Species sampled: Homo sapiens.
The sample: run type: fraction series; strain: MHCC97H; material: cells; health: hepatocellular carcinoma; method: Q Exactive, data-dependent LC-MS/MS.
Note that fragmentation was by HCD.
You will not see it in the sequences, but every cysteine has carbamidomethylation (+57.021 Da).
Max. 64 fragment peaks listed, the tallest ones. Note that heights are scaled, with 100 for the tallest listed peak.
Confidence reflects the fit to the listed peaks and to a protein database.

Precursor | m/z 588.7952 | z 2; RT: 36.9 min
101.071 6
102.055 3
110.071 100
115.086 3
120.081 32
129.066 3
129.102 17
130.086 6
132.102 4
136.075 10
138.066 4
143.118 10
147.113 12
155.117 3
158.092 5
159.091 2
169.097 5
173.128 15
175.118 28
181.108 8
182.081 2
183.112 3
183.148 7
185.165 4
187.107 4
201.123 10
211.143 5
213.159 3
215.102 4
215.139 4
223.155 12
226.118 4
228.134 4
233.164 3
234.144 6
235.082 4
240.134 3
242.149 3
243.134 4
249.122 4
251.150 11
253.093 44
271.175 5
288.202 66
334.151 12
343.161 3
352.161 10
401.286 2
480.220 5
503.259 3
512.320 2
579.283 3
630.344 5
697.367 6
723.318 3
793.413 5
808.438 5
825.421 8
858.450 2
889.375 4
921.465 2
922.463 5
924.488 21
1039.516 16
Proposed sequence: HDVQFFDLR, 99%
Explained intensity: 63%
Cleavages seen: 6 of 8
Source protein: Chaperone Ric-8A (RIC8A, Q9NPQ8)
Position in protein: 158-166
Protein's organism: Homo sapiens
Neutral mass: 1175.576 Da
Residues the ladder does not order: F5-D7
Annotation: 110.071 imm H; 288.202 y2; 253.093 b2; 120.081 imm F; 175.118 y1; 924.488 y7; 1039.516 y8; 334.151 b3-H2O; 352.161 b3; 825.421 y6; 697.367 y5; 101.071 imm Q; 480.220 b4; 158.092 y1-NH3; 271.175 y2-NH3; 889.375 b7; 187.107 internal DV-CO; 228.134 internal VQ; 215.102 internal DV; 235.082 b2-H2O; 343.161 internal DVQ